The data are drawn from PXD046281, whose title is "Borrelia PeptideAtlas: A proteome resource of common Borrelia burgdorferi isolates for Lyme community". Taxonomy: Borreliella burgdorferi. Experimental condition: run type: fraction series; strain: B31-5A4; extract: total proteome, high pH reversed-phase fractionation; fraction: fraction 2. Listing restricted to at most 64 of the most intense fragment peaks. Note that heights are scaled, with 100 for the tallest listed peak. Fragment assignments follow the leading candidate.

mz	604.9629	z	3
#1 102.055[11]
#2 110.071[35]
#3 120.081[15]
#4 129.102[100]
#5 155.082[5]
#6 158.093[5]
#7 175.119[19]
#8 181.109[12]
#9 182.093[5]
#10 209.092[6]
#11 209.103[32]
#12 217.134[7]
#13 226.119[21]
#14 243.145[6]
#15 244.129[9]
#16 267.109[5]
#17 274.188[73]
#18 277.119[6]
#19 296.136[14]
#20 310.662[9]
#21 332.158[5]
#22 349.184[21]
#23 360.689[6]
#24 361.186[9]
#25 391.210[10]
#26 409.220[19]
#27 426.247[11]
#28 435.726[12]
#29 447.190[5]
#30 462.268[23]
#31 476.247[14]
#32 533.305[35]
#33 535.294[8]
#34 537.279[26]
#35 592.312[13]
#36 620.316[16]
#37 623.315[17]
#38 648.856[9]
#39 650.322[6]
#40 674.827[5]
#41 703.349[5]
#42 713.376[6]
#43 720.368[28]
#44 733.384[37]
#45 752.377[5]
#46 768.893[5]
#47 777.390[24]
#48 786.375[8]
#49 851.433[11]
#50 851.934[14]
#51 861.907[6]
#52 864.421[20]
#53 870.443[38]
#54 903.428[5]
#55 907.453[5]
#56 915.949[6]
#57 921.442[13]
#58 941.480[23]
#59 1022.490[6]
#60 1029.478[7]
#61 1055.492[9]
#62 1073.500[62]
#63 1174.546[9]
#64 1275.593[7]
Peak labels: 175.119 [y1 +R], 349.184 [y3 +SS], 462.268 [y4 +L], 533.305 [y5 +A], 733.384 [y7 +EA], 870.443 [y8 +H], 435.726 [y8++], 941.480 [y9 +A], 535.294 [y10++ +K], 592.312 [y11++ +N], 648.856 [y12++ +L], 713.376 [y13++ +E], 851.433 [y15++ +FE], 158.093 [y1-NH3], 332.158 [y3-NH3], 768.893 [y14-H2O++], 102.055 [immonium E], 110.071 [immonium H], 120.081 [immonium F], 851.934 [y15++ iso1]
Interpretation: [Glu->pyro-Glu]-EFEELNKAHEAALSSR
Probability: 90%
Elemental formula: C78H121N23O27
Theoretical neutral mass: 1811.8802 Da
Bonds covered: 12 of 15
Precursor neutral mass: 1811.867 Da